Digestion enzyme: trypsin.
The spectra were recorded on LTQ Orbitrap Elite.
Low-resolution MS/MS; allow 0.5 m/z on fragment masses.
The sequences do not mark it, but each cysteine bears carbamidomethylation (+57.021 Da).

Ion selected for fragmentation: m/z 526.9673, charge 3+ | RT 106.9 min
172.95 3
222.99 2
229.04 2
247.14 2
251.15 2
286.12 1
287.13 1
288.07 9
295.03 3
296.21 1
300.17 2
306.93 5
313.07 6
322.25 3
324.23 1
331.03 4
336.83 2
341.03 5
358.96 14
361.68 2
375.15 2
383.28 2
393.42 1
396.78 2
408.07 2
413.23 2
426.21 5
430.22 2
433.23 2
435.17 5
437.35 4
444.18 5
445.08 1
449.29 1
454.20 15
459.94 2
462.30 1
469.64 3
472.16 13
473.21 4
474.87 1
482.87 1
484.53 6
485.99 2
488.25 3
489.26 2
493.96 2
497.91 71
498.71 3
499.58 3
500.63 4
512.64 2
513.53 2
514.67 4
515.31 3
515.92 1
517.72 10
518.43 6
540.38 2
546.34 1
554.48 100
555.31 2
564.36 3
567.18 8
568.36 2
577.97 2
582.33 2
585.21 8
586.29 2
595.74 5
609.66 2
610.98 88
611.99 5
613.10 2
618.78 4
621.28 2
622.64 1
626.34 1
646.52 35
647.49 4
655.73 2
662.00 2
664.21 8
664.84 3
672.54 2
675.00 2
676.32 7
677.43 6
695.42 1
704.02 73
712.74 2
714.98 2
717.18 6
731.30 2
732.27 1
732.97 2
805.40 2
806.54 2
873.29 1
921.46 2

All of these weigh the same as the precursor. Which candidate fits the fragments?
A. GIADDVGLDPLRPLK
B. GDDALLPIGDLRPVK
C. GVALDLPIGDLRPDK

The answer is B, GDDALLPIGDLRPVK.

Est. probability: 99%
Peaks accounted for: 554.48 is y10^2+ | 610.98 is y11^2+ | 704.02 is y13^2+ | 497.91 is y9^2+ | 646.52 is y12^2+ | 454.20 is b5-H2O | 358.96 is b4 | 472.16 is b5 | 288.07 is b3 | 567.18 is b6-H2O | 664.21 is b7-H2O | 585.21 is b6 | 341.03 is b4-H2O | 618.78 is b12^2+ | 473.21 is b5 isotope | 172.95 is b2 | 568.36 is b6-H2O isotope | 586.29 is b6 isotope